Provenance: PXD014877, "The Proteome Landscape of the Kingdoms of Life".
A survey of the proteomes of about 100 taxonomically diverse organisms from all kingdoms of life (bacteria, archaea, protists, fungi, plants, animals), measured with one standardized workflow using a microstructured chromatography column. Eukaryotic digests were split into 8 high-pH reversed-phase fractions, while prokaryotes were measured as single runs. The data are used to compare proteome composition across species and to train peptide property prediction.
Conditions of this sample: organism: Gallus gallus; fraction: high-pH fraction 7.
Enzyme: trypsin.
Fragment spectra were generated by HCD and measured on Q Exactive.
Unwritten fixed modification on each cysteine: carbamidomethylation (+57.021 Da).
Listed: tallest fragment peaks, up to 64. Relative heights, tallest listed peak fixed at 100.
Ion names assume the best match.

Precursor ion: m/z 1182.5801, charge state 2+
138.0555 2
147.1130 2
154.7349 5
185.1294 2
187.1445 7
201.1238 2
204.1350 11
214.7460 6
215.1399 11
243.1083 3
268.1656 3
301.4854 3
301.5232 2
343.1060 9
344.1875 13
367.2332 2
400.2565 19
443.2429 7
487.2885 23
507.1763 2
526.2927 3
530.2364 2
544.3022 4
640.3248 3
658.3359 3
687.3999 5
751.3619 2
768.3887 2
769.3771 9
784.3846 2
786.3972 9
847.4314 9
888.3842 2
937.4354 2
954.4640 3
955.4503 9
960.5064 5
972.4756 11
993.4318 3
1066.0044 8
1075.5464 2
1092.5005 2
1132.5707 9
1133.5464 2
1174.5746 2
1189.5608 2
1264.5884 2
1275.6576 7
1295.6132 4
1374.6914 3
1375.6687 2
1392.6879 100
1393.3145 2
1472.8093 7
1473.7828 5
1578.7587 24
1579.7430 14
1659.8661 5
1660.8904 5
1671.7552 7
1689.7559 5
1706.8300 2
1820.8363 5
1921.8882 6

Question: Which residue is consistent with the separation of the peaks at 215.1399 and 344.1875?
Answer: For a gap of 129.0476, the match is glutamate (E), with residue mass 129.0426.

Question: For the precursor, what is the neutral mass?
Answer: By the relation M = (m/z − 1.00728) × 2, M is 2363.146 Da.

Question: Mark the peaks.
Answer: 147.1130 (y(1) +K), 204.1350 (y(2) +G), 400.2565 (y(4) +PV), 487.2885 (y(5) +S), 687.3999 (y(7) +SI), 847.4314 (y(8) +C), 960.5064 (y(9) +I), 1075.5464 (y(10) +D), 1132.5707 (y(11) +G), 1295.6132 (y(12) +Y), 1392.6879 (y(13) +P), 1578.7587 (y(14) +W), 1706.8300 (y(15) +Q), 1820.8363 (y(16) +N), 1921.8882 (y(17) +T), 215.1399 (b(2) +TL), 344.1875 (b(3) +E), 443.2429 (b(4) +V), 544.3022 (b(5) +T), 658.3359 (b(6) +N), 786.3972 (b(7) +Q), 972.4756 (b(8) +W), 1374.6914 (y(13)-18), 1375.6687 (y(13)-17), 526.2927 (b(5)-18), 640.3248 (b(6)-18), 768.3887 (b(7)-18), 769.3771 (b(7)-17), 954.4640 (b(8)-18), 955.4503 (b(8)-17), 187.1445 (a(2)), 201.1238 (internal-VT), 243.1083 (internal-NQ), 530.2364 (internal-TNQW)

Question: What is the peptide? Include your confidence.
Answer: TLEVTNQWPYGDICSISPVGK
Chance of being right: 0.99